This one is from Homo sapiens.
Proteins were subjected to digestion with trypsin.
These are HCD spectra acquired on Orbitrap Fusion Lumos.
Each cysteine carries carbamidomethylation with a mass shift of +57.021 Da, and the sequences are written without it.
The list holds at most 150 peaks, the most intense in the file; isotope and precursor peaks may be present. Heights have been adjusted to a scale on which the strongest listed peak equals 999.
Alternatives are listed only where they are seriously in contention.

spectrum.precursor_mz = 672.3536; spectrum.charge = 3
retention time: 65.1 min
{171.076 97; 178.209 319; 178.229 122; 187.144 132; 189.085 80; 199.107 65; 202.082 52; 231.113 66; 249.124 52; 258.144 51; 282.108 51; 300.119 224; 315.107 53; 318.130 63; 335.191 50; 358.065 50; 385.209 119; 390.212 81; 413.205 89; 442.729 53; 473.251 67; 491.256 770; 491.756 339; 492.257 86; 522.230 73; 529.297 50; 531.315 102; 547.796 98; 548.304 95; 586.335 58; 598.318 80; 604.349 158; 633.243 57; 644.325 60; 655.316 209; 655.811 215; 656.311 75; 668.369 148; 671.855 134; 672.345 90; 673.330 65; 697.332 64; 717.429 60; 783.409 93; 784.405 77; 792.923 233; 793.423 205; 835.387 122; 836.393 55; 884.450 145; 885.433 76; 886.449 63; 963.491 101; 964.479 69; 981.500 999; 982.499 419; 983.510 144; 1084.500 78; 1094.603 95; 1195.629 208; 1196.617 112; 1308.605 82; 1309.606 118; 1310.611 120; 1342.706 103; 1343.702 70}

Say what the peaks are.
- y5, 531.32
- y6, 668.37
- y7, 783.41
- y8, 884.45
- y8²⁺, 442.73
- y9, 981.50
- y9²⁺, 491.26
- y10²⁺, 547.80
- y11, 1195.63
- y11²⁺, 598.32
- y12, 1342.71
- y13²⁺, 792.92
- b3, 318.13
- y2-H2O, 258.14
- y9-H2O, 963.49
- y9-NH3, 964.48
- b3-H2O, 300.12
- b4-H2O, 413.21
- a2, 189.09
- int(PT), 199.11
- int(FT-H2O), 231.11
- int(FT), 249.12
- int(ALAE), 385.21
- int(K(+114.04)F), 390.21
- int(PTDHA), 522.23
- int(TIK(+114.04)F), 604.35
- y9²⁺ 13C, 491.76
- y9²⁺ 13C2, 492.26
- y7 13C, 784.41
- y13²⁺ 13C, 793.42
- y9 13C, 982.50
- y9 13C2, 983.51
- y12 13C, 1343.70

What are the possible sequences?
ESTIK(+114.04)FTLPTDHALAEK
Conf.: 99%